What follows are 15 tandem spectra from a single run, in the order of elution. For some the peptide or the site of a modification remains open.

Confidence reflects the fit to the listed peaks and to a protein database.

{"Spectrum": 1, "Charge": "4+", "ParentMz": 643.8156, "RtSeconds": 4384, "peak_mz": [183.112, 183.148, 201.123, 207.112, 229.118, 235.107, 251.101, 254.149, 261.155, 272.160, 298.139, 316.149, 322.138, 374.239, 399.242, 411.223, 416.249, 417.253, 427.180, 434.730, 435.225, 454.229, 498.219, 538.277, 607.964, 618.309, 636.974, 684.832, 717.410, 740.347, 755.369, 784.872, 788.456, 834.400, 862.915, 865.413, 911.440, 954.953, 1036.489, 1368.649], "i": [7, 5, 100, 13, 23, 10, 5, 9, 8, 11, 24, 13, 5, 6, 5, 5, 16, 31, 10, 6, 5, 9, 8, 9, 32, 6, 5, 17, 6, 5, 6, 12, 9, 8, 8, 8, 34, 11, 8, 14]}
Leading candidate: DLSLAYSPGVAEPC(cam)KDIHEDINK with an M+1 precursor
Confidence: 99%
Elemental formula: C111H175N29O39S
Calculated monoisotopic mass: 2570.2323 Da
Matched intensity: 78%
Bond coverage: 14 of 22
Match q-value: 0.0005
Ions assigned: 201.12: a2; 207.11: AY-CO internal; 229.12: b2; 235.11: AY internal; 251.10: YS internal; 254.15: PGV internal; 261.16: y2; 272.16: SLA internal; 298.14: b3-H2O; 316.15: b3; 322.14: AYS internal; 374.24: y3; 411.22: b4-H2O; 434.73: y7^2; 435.23: SLAY internal; 454.23: PGVAE internal; 607.96: y16^3; 618.31: y5; 636.97: y17^3; 684.83: y11^2; 740.35: y12-H2O^2; 755.37: y6; 784.87: y13^2; 834.40: y14^2; 862.92: y15^2; 911.44: y16^2; 954.95: y17^2; 1036.49: y18^2; 1368.65: y11

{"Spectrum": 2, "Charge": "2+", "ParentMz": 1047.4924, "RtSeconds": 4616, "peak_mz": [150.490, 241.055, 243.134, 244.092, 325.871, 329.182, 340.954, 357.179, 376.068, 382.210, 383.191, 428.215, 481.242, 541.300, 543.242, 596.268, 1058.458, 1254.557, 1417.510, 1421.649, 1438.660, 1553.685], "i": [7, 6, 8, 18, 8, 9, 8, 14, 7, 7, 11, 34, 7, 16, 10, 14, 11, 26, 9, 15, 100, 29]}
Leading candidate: GGELALDPSPVYNNAN(deam)GNYK
Confidence: 85%
Elemental formula: C91H136N24O33
Calculated monoisotopic mass: 2092.9702 Da
Matched intensity: 74%
Bond coverage: 8 of 19
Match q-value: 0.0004
Ions assigned: 243.13: EL internal; 244.09: b3; 329.18: a4; 357.18: b4; 428.22: b5; 481.24: y4; 541.30: b6; 596.27: y5; 1058.46: y9; 1421.65: y13-NH3; 1438.66: y13; 1553.69: y14

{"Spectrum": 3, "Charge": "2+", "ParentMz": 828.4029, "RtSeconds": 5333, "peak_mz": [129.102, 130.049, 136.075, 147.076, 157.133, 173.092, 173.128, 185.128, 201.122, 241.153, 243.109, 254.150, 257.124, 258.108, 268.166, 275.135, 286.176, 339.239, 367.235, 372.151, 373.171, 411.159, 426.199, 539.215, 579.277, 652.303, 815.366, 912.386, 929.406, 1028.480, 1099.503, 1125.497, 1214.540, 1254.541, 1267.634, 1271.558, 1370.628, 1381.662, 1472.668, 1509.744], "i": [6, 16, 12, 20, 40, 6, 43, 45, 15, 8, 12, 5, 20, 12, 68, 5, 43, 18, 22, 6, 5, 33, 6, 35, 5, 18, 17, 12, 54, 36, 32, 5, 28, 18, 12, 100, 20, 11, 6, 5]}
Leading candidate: unidentified

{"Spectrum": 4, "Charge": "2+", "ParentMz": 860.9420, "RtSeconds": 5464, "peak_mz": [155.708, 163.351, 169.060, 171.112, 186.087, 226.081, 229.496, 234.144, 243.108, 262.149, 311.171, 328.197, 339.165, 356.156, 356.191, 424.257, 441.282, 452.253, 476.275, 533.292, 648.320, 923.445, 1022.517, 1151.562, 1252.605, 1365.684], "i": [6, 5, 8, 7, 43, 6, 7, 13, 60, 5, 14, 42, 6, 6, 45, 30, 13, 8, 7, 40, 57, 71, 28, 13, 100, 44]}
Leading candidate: GQGLITEVFQN(deam)GELSK
Confidence: 99%
Elemental formula: C75H121N19O27
Calculated monoisotopic mass: 1719.8679 Da
Matched intensity: 88%
Bond coverage: 11 of 15
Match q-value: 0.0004
Ions assigned: 169.06: b2-NH3; 171.11: GL internal; 186.09: b2; 226.08: b3-NH3; 234.14: y2; 243.11: b3; 328.20: a4; 339.17: b4-NH3; 356.19: b4; 452.25: b5-NH3; 476.28: y4; 533.29: y5; 648.32: y6; 923.45: y8; 1022.52: y9; 1151.56: y10; 1252.61: y11; 1365.68: y12

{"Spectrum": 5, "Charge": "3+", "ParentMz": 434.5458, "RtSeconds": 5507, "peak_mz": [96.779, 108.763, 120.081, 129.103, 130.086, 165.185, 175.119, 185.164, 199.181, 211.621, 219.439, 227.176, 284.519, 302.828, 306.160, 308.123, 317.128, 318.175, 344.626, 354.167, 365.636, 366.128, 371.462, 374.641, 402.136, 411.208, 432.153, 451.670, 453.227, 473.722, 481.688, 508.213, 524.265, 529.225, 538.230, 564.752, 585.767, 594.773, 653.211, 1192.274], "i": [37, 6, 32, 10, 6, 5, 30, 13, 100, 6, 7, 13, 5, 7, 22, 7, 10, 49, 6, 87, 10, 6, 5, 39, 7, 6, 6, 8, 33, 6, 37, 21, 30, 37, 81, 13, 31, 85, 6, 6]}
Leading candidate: ILIVDDAAFMR with a calcium ion in place of two protons (+37.947 Da); the site is not settled
Confidence: 90%
Ions assigned: 120.08: imm(F); 175.12: y1; 199.18: a2; 227.18: b2; 306.16: y2; 365.64: y6-H2O^2; 366.13: y6-NH3^2; 374.64: y6^2; 432.15: y7^2; 453.23: y3; 481.69: y8^2; 524.27: y4; 529.23: y9-H2O^2; 538.23: y9^2; 585.77: y10-H2O^2; 594.77: y10^2

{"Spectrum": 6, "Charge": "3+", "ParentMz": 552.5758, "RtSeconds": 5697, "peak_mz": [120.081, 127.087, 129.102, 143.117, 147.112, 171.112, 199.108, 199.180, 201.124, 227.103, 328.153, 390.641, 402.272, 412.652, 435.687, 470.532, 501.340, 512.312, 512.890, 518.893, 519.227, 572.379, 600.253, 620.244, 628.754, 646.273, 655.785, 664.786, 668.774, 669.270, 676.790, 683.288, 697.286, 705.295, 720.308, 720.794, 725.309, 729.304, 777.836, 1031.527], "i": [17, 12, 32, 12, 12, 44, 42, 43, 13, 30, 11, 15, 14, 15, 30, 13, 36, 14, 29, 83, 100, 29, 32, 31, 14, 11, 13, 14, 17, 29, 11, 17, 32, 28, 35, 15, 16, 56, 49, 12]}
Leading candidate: TPEEVTEFLSEHIS plus a calcium ion in place of two protons (+37.947 Da), site not determined
Confidence: 25%
Ions assigned: 120.08: imm(F); 171.11: a2; 199.11: b2; 201.12: y2-H2O; 328.15: b3; 435.69: y7^2; 518.89: y13^3; 519.23: y13^3+i; 655.79: y11-H2O^2; 664.79: y11^2; 705.30: y6-H2O; 720.31: y12-H2O^2; 729.30: y12^2; 777.84: y13^2

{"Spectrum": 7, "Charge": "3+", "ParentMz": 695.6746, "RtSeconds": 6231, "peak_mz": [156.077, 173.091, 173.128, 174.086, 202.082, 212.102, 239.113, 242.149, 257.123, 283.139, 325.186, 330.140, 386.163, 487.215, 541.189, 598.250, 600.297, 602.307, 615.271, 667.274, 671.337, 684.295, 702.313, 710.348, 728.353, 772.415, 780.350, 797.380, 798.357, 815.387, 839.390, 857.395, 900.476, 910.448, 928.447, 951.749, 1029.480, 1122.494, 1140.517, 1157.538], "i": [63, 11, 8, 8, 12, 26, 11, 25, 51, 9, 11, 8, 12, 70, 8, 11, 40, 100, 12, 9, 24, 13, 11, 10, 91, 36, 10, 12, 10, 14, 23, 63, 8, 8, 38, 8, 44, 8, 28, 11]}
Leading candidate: NSQDGISLIQTAEGALTETH
Confidence: 99%
Elemental formula: C86H141N25O35
Calculated monoisotopic mass: 2084.0022 Da
Matched intensity: 75%
Bond coverage: 16 of 19
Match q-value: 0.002
Ions assigned: 156.08: y1; 173.09: TA internal; 174.09: a2; 202.08: b2; 239.11: y2-H2O; 242.15: IQ internal; 257.12: y2; 330.14: b3; 386.16: y3; 487.22: y4; 598.25: b6-NH3; 600.30: y5; 615.27: b6; 671.34: y6; 684.30: b7-H2O; 702.31: b7; 710.35: y7-H2O; 728.35: y7; 797.38: b8-H2O; 798.36: b8-NH3; 815.39: b8; 839.39: y8-H2O; 857.40: y8; 910.45: b9-H2O; 928.45: y9; 1029.48: y10; 1140.52: y11-NH3; 1157.54: y11

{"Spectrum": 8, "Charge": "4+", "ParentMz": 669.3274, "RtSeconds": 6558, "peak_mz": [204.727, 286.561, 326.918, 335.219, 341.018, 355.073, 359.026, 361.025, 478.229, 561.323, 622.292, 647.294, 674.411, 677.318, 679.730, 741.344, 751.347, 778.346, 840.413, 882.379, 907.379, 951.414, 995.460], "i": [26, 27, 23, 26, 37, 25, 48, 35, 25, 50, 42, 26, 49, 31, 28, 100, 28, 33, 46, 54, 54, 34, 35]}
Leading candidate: AGNEHLEMIVVPEWGSNVISLVDK and a calcium ion in place of two protons (+37.947 Da), position not fixed by the fragments
Confidence: 40%
Ions assigned: 561.32: y5; 622.29: b6; 674.41: y6; 741.34: y13^2; 751.35: b7; 840.41: y15^2; 882.38: b8; 951.41: b17^2; 995.46: b9

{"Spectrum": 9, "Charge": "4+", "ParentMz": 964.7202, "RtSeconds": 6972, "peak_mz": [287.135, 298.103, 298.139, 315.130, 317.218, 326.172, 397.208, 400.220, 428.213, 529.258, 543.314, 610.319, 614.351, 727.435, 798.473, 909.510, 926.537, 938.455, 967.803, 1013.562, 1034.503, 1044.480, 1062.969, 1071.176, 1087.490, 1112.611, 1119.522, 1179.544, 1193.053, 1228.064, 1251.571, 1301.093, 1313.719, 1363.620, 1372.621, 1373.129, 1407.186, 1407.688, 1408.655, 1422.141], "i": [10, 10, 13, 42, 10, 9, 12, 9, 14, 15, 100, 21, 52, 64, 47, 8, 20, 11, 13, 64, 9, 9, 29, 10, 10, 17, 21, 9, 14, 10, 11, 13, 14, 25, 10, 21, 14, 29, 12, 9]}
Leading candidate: GQELTVQEASPESFEGVNIALFSAGGSVSQALAPEAVK with a calcium ion in place of two protons (+37.947 Da) (unlocalised)
Confidence: 40%
Ions assigned: 287.14: a3; 298.10: b3-NH3; 298.14: APE internal; 315.13: b3; 317.22: y3; 397.21: PEAV internal; 400.22: a4; 428.21: b4; 529.26: b5; 543.31: y5; 610.32: b6-H2O; 614.35: y6; 727.44: y7; 798.47: y8; 909.51: y9-NH3; 926.54: y9; 938.46: b9-H2O; 1013.56: y10; 1407.19: y28^2; 1407.69: y28^2+i

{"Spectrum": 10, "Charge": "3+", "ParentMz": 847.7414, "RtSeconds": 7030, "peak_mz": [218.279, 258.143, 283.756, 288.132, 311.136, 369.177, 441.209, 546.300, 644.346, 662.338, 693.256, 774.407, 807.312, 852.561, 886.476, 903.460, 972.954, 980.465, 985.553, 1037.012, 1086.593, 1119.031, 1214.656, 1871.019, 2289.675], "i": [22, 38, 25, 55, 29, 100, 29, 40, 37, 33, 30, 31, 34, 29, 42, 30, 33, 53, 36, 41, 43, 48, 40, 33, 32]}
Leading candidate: ASFYLYNTEEEIDKLVEALQK and a calcium ion in place of two protons (+37.947 Da), position not fixed by the fragments
Confidence: 40%
Ions assigned: 258.14: y2-NH3; 288.13: b3-H2O; 662.34: y11^2; 980.47: y16^2; 1037.01: y17^2

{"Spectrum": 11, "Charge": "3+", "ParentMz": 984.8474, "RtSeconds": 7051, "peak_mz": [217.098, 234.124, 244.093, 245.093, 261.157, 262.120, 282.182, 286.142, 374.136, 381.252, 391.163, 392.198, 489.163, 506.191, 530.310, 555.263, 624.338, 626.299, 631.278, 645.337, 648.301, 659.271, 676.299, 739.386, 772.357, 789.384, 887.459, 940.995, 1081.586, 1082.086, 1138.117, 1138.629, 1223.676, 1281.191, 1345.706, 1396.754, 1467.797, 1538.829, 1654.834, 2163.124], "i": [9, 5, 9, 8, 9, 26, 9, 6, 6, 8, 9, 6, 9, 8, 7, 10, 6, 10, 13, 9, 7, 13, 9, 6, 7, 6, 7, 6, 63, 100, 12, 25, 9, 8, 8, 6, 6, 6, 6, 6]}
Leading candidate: FNEDGLIPAIVQDAASKEVLTLAYMNK with an M+2 precursor
Confidence: 90%
Also possible: FNEDGLIPAIVQ(deam)DAASKEVLTLAYMNK with an M+1 precursor (confidence 10%)
A deamidated peptide is hard to tell from a heavier isotope of the unmodified one.
Elemental formula: C132H212N32O42S
Calculated monoisotopic mass: 2949.5158 Da
Matched intensity: 80%
Bond coverage: 14 of 26
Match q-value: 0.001
Ions assigned, assuming the first: 234.12: a2; 244.09: NE internal; 245.09: b2-NH3; 261.16: y2; 262.12: b2; 282.18: IPA internal; 286.14: DGL internal; 374.14: b3-NH3; 381.25: GLIP internal; 391.16: b3; 392.20: y3; 489.16: b4-NH3; 506.19: b4; 555.26: y4; 624.34: PAIVQD internal; 626.30: y5; 648.30: a6; 659.27: b6-NH3; 676.30: b6; 739.39: y6; 772.36: b7-NH3; 789.38: b7; 941.00: y17^2; 1081.59: y20^2; 1082.09: y20^2+i; 1138.12: y21^2; 1345.71: b25^2; 1396.75: y12; 1467.80: y13; 1538.83: y14

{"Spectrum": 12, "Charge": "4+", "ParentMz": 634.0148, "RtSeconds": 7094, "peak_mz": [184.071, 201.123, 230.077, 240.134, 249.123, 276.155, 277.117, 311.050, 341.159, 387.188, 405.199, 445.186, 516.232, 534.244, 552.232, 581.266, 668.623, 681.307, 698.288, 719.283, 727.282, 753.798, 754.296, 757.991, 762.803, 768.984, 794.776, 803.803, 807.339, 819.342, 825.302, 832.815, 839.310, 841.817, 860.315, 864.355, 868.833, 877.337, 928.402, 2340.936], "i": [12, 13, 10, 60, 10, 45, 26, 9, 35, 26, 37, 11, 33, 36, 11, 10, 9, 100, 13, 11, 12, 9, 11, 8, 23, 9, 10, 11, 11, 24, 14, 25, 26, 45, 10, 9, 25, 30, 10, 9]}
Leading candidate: NDDWDHLLEYEVDAVFEEKE, carrying a calcium ion in place of two protons (+37.947 Da) at an undetermined site
Confidence: 90%
Ions assigned: 230.08: b2; 249.12: FE-CO internal; 276.16: y2; 277.12: FE internal; 341.16: y5^2; 387.19: y3-H2O; 405.20: y3; 516.23: y4-H2O; 534.24: y4; 552.23: y9^2; 681.31: y5; 698.29: y11^2; 753.80: y12-H2O^2; 754.30: y12-NH3^2; 762.80: y12^2; 819.34: y13^2; 832.82: b13-H2O^2; 841.82: b13^2; 868.83: b14-NH3^2; 877.34: b14^2

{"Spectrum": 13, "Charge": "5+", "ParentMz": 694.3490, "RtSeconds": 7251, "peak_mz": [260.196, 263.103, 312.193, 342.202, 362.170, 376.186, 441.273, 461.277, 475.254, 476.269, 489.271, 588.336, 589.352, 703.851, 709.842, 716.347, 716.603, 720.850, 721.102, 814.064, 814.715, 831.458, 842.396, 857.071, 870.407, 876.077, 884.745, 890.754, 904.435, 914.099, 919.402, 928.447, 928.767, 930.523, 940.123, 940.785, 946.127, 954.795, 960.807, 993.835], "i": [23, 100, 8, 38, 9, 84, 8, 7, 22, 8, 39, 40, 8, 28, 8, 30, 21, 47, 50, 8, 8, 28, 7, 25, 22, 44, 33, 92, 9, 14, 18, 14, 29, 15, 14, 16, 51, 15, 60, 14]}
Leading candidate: unassigned

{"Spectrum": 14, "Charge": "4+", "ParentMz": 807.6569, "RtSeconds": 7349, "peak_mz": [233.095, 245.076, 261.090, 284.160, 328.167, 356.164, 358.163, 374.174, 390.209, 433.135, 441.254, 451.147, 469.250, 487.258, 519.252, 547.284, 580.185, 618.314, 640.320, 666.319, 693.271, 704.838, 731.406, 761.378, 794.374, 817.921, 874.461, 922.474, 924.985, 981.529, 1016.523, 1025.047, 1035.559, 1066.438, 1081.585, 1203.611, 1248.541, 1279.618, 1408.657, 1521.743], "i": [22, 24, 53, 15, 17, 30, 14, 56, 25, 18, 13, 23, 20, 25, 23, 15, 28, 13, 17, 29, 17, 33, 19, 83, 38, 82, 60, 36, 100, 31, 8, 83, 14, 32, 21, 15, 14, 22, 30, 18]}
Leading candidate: EMLIN(deam)GYDEISLTLLLEDEIKQFESQR
Confidence: 90%
Elemental formula: C142H227N33O50S
Calculated monoisotopic mass: 3226.5955 Da
Matched intensity: 87%
Bond coverage: 19 of 26
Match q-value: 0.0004
Ions assigned: 233.10: a2; 245.08: DE internal; 261.09: b2; 356.16: b3-H2O; 358.16: DEI internal; 374.17: b3; 390.21: y3; 451.15: N(deam)GYD internal; 469.25: b4-H2O; 487.26: b4; 519.25: y4; 640.32: y10^2; 666.32: y5; 704.84: y11^2; 761.38: y12^2; 794.37: y6; 817.92: y13^2; 874.46: y14^2; 922.47: y7; 924.99: y15^2; 981.53: y16^2; 1016.52: y17-NH3^2; 1025.05: y17^2; 1035.56: y8; 1066.44: b9; 1081.59: y18^2; 1203.61: y20^2; 1248.54: b11-H2O; 1279.62: y10; 1408.66: y11; 1521.74: y12

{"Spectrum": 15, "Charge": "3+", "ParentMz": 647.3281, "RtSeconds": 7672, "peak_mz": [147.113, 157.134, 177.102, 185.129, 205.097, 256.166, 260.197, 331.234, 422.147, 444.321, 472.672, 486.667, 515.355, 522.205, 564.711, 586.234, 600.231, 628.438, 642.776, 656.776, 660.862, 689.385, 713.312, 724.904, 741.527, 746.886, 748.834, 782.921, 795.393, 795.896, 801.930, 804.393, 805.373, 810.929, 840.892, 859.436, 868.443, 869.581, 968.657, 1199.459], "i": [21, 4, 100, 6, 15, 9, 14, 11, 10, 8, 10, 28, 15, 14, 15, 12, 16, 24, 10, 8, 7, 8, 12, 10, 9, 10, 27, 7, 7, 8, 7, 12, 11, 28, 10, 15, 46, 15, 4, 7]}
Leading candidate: GFDGDALEEVGAIIALALK with a calcium ion in place of two protons (+37.947 Da) (unlocalised)
Confidence: 90%
Ions assigned: 147.11: y1; 157.13: AL-CO internal; 177.10: a2; 185.13: AL internal; 205.10: b2; 256.17: ALA internal; 260.20: y2; 331.23: y3; 444.32: y4; 515.36: y5; 628.44: y6; 689.39: y13^2; 724.90: y14^2; 741.53: y7; 801.93: y16-H2O^2; 810.93: y16^2; 859.44: y17-H2O^2; 868.44: y17^2; 869.58: y9; 968.66: y10; 1199.46: b12

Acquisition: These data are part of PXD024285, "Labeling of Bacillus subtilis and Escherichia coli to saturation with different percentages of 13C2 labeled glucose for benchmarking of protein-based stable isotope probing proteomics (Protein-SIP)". The study covers Escherichia coli and Bacillus subtilis subsp. subtilis 6051-HGW. Cell pellets lysed in SDS/DTT buffer at 95 °C, FASP tryptic digestion; 400-800 ng peptides on C18 precolumn and 50 cm PepMap C18 column, 140 min gradient, Q Exactive Plus, MS1 resolution 70,000, data-dependent MS/MS. The proteins had been digested by trypsin. Fragmentation by HCD; spectra measured on Q Exactive Plus.